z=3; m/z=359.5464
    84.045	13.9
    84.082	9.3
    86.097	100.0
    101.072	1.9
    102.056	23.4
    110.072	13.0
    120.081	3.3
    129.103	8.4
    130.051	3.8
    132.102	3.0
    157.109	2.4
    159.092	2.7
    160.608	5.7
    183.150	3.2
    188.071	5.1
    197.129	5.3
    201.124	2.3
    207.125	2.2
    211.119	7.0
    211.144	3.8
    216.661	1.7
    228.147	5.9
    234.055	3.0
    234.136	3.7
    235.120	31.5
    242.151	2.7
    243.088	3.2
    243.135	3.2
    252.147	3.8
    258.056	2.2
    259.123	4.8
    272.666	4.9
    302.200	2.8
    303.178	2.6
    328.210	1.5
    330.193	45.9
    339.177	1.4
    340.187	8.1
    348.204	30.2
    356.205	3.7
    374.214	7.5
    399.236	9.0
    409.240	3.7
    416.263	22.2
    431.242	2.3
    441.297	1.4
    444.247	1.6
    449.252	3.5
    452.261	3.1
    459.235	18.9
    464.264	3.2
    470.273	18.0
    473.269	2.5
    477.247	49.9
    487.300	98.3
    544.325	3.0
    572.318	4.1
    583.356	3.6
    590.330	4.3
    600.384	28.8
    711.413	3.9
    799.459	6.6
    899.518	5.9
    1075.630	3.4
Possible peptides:
* HPIEIARQL (confidence 99%)
Theoretical neutral mass: 1075.6138 Da
Precursor error: +3.3 ppm
Matched intensity: 83%
Cleavages seen: 7 of 8
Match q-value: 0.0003
Measured neutral mass: 1075.617 Da
Residues the ladder does not order: H1-P2
Fragment matches: imm(E-H2O) at 84.045, imm(L/I) at 86.097, imm(Q) at 101.072, imm(E) at 102.056, imm(H) at 110.072, y1 at 132.102, int(PI-CO) at 183.150, a2 at 207.125, int(PI) at 211.144, int(AR) at 228.147, b2 at 235.120, y2-H2O at 242.151, y2-NH3 at 243.135, b3-H2O at 330.193, int(PIE) at 340.187, b3 at 348.204, int(ARQ) at 356.205, y3-NH3 at 399.236, b7 2+ at 409.240, y3 at 416.263, a4 at 449.252, b4-H2O at 459.235, b8-H2O 2+ at 464.264, y4-NH3 at 470.273, b8 2+ at 473.269, b4 at 477.247, y4 at 487.300, b5-H2O at 572.318, y5-NH3 at 583.356, b5 at 590.330, y5 at 600.384, y6-H2O at 711.413, b7-H2O at 799.459

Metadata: The analysed material came from Homo sapiens. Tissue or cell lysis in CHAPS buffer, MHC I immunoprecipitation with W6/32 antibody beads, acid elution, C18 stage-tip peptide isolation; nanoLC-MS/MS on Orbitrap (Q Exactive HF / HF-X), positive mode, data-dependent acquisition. No protease digestion was performed before the peptides were measured.